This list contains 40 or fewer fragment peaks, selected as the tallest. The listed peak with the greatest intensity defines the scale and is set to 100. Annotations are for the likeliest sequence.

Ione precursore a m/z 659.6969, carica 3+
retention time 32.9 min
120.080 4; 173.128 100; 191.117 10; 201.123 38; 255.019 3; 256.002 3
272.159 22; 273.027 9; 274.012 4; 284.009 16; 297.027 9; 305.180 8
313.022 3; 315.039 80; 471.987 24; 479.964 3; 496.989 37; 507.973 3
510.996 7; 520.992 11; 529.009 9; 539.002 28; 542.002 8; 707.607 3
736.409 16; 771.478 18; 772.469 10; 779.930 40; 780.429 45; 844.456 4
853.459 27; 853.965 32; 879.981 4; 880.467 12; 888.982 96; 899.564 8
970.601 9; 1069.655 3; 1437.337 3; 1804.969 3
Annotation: 305.180 (y(3)), 771.478 (y(7)), 899.564 (y(8)), 970.601 (y(9)), 736.409 (y(14) 2+), 779.930 (y(15) 2+), 853.459 (y(16) 2+), 888.982 (y(17) 2+), 201.123 (b(2)), 272.159 (b(3)), 880.467 (b(17) 2+), 844.456 (y(16)-H2O 2+), 879.981 (y(17)-H2O 2+), 173.128 (a(2)), 120.080 (imm. F), 780.429 (y(15) 2+ 13C), 853.965 (y(16) 2+ 13C)
Candidate: SIAFSSNNSVAKPIQKSAK [0.99]
Modified residues: none
Theoretical neutral mass: 1976.0691 Da
Mass error: -0.1 ppm
Explained intensity: 63%
Protein: Arginine/serine-rich protein 1 (RSRP1, Q9BUV0)
Residues: 246-264
Measured neutral mass: 1976.069 Da

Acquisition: This one is from Homo sapiens. Enzyme used for proteolysis: trypsin. Ion dissociation was performed by HCD.